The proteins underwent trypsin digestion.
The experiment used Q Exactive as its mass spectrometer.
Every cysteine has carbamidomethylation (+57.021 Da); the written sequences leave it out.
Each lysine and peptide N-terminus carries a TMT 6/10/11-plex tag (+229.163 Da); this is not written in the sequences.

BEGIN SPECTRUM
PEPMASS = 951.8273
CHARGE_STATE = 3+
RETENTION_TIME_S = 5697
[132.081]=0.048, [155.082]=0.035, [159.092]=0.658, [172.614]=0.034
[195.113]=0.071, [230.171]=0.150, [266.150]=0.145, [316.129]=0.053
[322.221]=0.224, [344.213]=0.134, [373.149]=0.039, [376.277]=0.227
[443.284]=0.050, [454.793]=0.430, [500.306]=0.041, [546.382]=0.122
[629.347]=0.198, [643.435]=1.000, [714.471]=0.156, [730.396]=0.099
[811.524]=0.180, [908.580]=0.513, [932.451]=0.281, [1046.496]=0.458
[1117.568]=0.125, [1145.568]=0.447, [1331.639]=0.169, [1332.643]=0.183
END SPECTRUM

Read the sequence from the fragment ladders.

The uncharged mass of the precursor at m/z 951.8273 (3+) is 2852.460 Da.

y series read C-terminus first; origin at water plus a proton (19.018):
y1 376.277: +357.259 = K(+229.16)
y3 546.382: +170.105 = tentatively A + V, or G + L/I, order unknown
y4 643.435: +97.053 = P
y5 714.471: +71.036 = A
y6 811.524: +97.053 = P
y7 908.580: +97.056 = P
Remaining mass between the last y ion and MH+: 1944.89 = an unresolved gap

b fragments, read from the N-terminus, starting with one proton (1.007):
b1 344.213: +343.206 = N with the terminal +229.16
b2 443.284: +99.071 = V
b3 500.306: +57.022 = G
b4 629.347: +129.041 = E
b5 730.396: +101.049 = T
b7 932.451: +202.055 = tentatively D + S, order unknown
b ion 1046.496: +114.045 = tentatively N, or G + G
b ion 1145.568: +99.072 = V
b ion 1331.639: +186.071 = W

Given the precursor mass, the b ion at 1331.639 and the y ion at 908.580 break bonds that are 614.26 apart: an unresolved gap

Combined: NVGET[202.055][114.045]VW[614.26]PPAP[170.105]K. These steps give only the mass of each gap.

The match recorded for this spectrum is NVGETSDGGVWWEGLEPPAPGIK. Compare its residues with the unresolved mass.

202.055 = SD (calculated 202.059)
114.045 = GG (calculated 114.043)
614.26 = WEGLE (calculated 614.270)
170.105 = GI (calculated 170.106)
Its calculated mass is 2852.475 Da, and the precursor gives 2852.460.

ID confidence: high
Fragment matches: 155.082 (internal PG), 159.092 (immonium W), 195.113 (internal PP), 230.171 (cleaved tag), 266.150 (internal PPA), 316.129 (internal WE), 322.221 (y4^2), 344.213 (b1), 373.149 (internal WEG), 376.277 (y1), 443.284 (b2), 454.793 (y7^2), 500.306 (b3), 546.382 (y3), 629.347 (b4), 643.435 (y4), 714.471 (y5), 730.396 (b5), 811.524 (y6), 908.580 (y7), 932.451 (b7), 1046.496 (b9), 1117.568 (a10), 1145.568 (b10), 1331.639 (b11), 1332.643 (b11 iso1)